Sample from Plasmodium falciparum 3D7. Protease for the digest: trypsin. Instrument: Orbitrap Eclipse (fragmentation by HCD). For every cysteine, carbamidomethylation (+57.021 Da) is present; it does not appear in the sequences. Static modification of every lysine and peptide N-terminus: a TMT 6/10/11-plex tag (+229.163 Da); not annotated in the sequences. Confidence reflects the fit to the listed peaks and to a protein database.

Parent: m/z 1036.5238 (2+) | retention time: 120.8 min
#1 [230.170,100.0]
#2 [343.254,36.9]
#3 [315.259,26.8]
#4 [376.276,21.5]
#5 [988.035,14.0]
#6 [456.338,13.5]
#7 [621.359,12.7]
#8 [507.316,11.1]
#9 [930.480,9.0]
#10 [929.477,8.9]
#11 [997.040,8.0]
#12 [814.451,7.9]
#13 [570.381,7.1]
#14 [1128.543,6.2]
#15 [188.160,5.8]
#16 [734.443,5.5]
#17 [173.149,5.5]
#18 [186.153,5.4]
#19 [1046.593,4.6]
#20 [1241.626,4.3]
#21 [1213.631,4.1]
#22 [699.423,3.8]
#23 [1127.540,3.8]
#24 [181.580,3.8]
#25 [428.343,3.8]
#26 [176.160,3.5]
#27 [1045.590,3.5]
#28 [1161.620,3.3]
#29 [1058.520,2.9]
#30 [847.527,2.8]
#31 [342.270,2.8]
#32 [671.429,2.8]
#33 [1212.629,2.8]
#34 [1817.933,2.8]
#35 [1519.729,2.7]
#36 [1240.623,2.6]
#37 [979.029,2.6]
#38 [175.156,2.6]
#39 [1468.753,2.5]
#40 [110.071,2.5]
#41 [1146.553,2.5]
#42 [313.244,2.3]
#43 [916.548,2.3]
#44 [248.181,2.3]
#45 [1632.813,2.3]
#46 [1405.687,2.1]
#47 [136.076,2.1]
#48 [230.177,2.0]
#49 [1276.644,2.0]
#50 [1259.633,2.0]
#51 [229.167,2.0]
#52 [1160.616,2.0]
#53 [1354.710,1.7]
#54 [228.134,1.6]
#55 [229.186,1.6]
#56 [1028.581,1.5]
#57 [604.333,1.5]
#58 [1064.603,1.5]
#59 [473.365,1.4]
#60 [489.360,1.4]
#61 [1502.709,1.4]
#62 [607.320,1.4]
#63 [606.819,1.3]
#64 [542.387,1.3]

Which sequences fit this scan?
IINEDDES[Phospho]LLNMK 0.99

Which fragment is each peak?
m/z 376.276: y1 +K
m/z 507.316: y2 +M
m/z 621.359: y3 +N
m/z 734.443: y4 +L
m/z 847.527: y5 +L
m/z 343.254: b1 +I
m/z 456.338: b2 +I
m/z 570.381: b3 +N
m/z 699.423: b4 +E
m/z 814.451: b5 +D
m/z 929.477: b6 +D
m/z 1058.520: b7 +E
m/z 604.333: y3-NH3
m/z 916.548: y6-H3PO4
m/z 1045.590: y7-H3PO4
m/z 1160.616: y8-H3PO4
m/z 1127.540: b8-H3PO4
m/z 1240.623: b9-H3PO4
m/z 315.259: a1
m/z 428.343: a2
m/z 542.387: a3
m/z 671.429: a4
m/z 228.134: internal IN
m/z 230.170: whole tag
m/z 930.480: b6 isotope
m/z 1046.593: y7-H3PO4 isotope

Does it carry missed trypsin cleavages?
Count: 0.

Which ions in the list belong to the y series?
y1, y2, y3, y4 and y5.

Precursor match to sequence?
The error is +0.8 ppm relative to the theoretical m/z of 1036.5230.

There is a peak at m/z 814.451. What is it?
For m/z 814.451, the assignment is b5: the first 5 residues (IINED), charge 1+.